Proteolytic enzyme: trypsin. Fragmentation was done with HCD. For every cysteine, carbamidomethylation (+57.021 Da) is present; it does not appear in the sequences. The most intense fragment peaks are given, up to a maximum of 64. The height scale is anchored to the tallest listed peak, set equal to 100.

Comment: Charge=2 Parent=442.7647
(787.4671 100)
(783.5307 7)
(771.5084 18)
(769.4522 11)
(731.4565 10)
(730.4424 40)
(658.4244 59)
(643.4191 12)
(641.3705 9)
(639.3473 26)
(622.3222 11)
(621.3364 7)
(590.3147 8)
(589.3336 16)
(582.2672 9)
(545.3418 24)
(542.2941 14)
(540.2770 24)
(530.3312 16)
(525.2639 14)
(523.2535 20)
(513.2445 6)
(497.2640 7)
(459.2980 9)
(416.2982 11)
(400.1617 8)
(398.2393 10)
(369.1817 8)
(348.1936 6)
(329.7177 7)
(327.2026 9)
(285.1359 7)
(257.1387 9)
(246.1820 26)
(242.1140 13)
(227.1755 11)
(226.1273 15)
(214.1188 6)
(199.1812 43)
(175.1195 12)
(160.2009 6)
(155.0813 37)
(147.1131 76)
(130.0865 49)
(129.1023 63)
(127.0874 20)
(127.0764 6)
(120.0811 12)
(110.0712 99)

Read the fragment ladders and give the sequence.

Precursor at m/z 442.7647 and 2+, hence neutral mass 883.515 Da.

The y series is read from the C-terminus and starts from water plus a proton (19.018):
y1 147.1131: +128.0953 = K
y2 246.1820: +99.0689 = V
y4 459.2980: +213.1160 = a gap that may be G + R, or N + V (this step gives no order)
y5 530.3312: +71.0332 = A
y6 643.4191: +113.0879 = L/I
y7 730.4424: +87.0233 = S
y8 787.4671: +57.0247 = G
The last y ion falls 97.06 short of MH+, which corresponds to P

Here is the b series, read from the N-terminus and starting from a proton (1.007):
b2 155.0813: +154.0740 = a gap that may be G + P (this step gives no order)
b3 242.1140: +87.0327 = S
b ion 540.2770: +298.1630 = a gap, left open
b ion 639.3473: +99.0703 = V
MH+ - H2O - last b ion: 227.16 = a gap that may be K + V (this step gives no order)

Between the cleavages of b 540.2770 and y 459.2980, by the precursor mass: 114.05 = N

The peptide matched here is PGSLANVVK; its mass is calculated as 883.513 Da. The mass differences alone cannot distinguish L from I.

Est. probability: 99%
Peaks accounted for:
* 787.47 = y8
* 147.11 = y1
* 129.10 = y1-18
* 130.09 = y1-17
* 730.44 = y7
* 155.08 = b2
* 246.18 = y2
* 639.35 = b7
* 540.28 = b6
* 523.25 = b6-17
* 127.09 = a2
* 530.33 = y5
* 242.11 = b3
* 643.42 = y6
* 622.32 = b7-17
* 769.45 = y8-18
* 398.24 = LANV internal
* 459.30 = y4
* 621.34 = b7-18
* 214.12 = a3